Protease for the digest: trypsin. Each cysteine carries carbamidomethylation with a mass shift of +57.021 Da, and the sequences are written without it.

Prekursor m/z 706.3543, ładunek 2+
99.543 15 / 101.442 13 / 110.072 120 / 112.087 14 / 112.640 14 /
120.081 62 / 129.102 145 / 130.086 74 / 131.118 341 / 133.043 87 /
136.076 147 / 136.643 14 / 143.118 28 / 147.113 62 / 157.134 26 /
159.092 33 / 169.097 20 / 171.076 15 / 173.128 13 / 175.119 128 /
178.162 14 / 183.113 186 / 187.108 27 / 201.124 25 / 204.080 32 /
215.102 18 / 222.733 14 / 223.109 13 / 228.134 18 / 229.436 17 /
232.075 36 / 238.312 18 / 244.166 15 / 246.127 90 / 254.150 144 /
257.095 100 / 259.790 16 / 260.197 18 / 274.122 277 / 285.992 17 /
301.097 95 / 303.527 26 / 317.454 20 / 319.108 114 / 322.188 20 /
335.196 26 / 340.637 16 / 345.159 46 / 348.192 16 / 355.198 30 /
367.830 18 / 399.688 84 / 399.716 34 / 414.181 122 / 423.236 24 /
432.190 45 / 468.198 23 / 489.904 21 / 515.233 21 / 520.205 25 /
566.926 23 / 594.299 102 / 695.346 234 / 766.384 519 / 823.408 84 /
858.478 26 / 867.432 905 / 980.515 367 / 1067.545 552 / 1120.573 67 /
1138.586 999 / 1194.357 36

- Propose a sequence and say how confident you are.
  #1 LCASLTATGNTFR (confidence 99%)

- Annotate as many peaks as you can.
  175.119 y1
322.188 y2
423.236 y3
594.299 y5
695.346 y6
766.384 y7
867.432 y8
980.515 y9
1067.545 y10
1138.586 y11
274.122 b2
345.159 b3
432.190 b4
1120.573 y11-H2O
414.181 b4-H2O
246.127 a2
173.128 SL-CO internal
183.113 SL-H2O internal
201.124 SL internal
204.080 CA-CO internal
232.075 CA internal
301.097 CAS-H2O internal
319.108 CAS internal
112.087 immonium R-NH3
120.081 immonium F
133.043 immonium C(cam)